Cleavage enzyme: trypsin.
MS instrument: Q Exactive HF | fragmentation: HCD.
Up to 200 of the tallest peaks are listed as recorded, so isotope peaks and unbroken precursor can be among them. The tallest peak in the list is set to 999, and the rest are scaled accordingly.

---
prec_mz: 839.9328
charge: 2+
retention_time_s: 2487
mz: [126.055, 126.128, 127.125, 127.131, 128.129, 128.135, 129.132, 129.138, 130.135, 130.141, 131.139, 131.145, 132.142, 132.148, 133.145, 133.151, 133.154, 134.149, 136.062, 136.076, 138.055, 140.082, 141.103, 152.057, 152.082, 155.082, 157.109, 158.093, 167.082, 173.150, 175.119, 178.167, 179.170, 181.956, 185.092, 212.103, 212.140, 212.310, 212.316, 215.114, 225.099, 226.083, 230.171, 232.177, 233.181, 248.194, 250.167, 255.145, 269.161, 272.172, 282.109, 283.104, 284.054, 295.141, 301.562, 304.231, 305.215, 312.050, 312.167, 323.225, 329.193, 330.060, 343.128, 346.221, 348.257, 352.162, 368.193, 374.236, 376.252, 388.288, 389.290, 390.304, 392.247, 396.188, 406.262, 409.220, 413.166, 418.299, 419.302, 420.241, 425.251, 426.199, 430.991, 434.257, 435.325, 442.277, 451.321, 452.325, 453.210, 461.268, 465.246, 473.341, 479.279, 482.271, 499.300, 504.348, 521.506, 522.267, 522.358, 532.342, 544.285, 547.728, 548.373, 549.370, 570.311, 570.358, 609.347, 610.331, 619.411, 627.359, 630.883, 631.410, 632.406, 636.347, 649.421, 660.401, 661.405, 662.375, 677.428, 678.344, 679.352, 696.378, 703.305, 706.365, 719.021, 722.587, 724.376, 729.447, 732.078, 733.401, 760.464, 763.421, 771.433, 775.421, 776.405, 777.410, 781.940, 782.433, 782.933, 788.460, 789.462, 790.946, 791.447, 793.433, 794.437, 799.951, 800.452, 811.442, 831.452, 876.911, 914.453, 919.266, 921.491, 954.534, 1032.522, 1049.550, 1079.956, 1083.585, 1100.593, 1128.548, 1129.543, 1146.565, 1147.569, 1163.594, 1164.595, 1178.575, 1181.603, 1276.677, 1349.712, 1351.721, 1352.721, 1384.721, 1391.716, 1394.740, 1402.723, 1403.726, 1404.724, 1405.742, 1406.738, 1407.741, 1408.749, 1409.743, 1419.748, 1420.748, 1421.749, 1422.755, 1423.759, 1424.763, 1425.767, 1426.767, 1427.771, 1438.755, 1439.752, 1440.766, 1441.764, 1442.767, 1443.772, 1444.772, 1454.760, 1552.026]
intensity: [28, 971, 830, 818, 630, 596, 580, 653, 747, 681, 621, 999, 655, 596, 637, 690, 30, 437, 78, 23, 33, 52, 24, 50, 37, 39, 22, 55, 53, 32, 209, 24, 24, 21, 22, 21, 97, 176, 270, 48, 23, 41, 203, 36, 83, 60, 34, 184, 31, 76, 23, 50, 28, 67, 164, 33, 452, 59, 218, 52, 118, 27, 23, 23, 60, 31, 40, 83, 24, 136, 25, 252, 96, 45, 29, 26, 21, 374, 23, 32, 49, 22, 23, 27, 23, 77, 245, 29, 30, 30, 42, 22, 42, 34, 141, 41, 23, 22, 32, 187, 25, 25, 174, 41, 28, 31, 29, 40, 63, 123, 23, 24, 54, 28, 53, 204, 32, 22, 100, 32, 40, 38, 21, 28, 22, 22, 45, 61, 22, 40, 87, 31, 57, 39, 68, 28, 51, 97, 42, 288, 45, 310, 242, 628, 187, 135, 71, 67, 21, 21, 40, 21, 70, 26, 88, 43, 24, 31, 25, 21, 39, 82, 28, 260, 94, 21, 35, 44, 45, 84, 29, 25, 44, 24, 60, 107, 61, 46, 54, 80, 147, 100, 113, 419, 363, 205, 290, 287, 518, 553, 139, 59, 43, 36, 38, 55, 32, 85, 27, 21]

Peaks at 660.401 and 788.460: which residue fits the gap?
The spacing comes out at 128.059. That corresponds to glutamine (Q), residue mass 128.059.

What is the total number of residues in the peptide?
12 amino acid residues.

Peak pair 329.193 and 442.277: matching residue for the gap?
A gap of 113.084 fits leucine or isoleucine (L/I), residue mass 113.084.

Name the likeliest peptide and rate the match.
  (tmtpro)-LNQQPS(ph)QGLGPR, very strong

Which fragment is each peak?
126.128 = reporter ion | 127.125 = reporter ion | 127.131 = reporter ion | 128.129 = reporter ion | 128.135 = reporter ion | 129.132 = reporter ion | 129.138 = reporter ion | 130.135 = reporter ion | 130.141 = reporter ion | 131.139 = reporter ion | 131.145 = reporter ion | 132.142 = reporter ion | 132.148 = reporter ion | 133.145 = reporter ion | 133.151 = reporter ion | 133.154 = reporter ion | 134.149 = reporter ion | 157.109 = y1-H2O+ | 158.093 = y1-NH3+ | 175.119 = y1+ | 255.145 = y2-NH3+ | 272.172 = y2+ | 305.215 = intact tag | 312.167 = y3-NH3+ | 329.193 = y3+ | 390.304 = a1+ | 418.299 = b1+ | 419.302 = b1+ 13C | 425.251 = y4-NH3+ | 442.277 = y4+ | 482.271 = y5-NH3+ | 499.300 = y5+ | 504.348 = a2+ | 532.342 = b2+ | 610.331 = y6-NH3+ | 627.359 = y6+ | 632.406 = a3+ | 660.401 = b3+ | 661.405 = b3+ 13C | 696.378 = y7-H3PO4+ | 760.464 = a4+ | 771.433 = b4-NH3+ | 788.460 = b4+ | 789.462 = b4+ 13C | 790.946 = p-H3PO4++ | 791.447 = p-H3PO4++ 13C | 793.433 = y8-H3PO4+ | 794.437 = y8-H3PO4+ 13C | 921.491 = y9-H3PO4+ | 954.534 = b6-H3PO4+ | 1049.550 = y10-H3PO4+ | 1163.594 = y11-H3PO4+ | 1164.595 = y11-H3PO4+ 13C

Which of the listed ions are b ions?
b1, b2, b3 and b4.

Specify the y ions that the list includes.
y1, y2, y3, y4, y5 and y6.

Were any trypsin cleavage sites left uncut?
Zero missed sites.

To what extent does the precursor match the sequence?
-0.8 ppm, based on a calculated m/z of 839.9335.